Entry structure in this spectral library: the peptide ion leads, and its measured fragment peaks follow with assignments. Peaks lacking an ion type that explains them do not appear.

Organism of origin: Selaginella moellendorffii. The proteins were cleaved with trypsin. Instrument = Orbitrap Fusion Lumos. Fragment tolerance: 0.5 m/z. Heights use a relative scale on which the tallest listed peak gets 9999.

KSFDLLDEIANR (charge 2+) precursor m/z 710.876
478.5 | 2866 [b4]
602.5 | 5004 [y5]
686.6 | 2551 [b6-H2O]
699.5 | 2474 [y6-H2O]
700.6 | 2632 [y6-NH3]
702.3 | 9999 [prec-H2O^2]
717.5 | 1155 [y6]
819.6 | 3864 [b7]
830.6 | 3471 [y7]
831.7 | 1354 [y7 13C]
943.8 | 5258 [y8]
944.8 | 1070 [y8 13C]
1058.8 | 2519 [y9]
1061.7 | 1738 [b9]
1132.9 | 1365 [b10]
1205.9 | 2073 [y10]
1206.8 | 1755 [y10 13C]
1292.9 | 4126 [y11]
1294.0 | 3044 [y11 13C]
Confidence: firm, 99%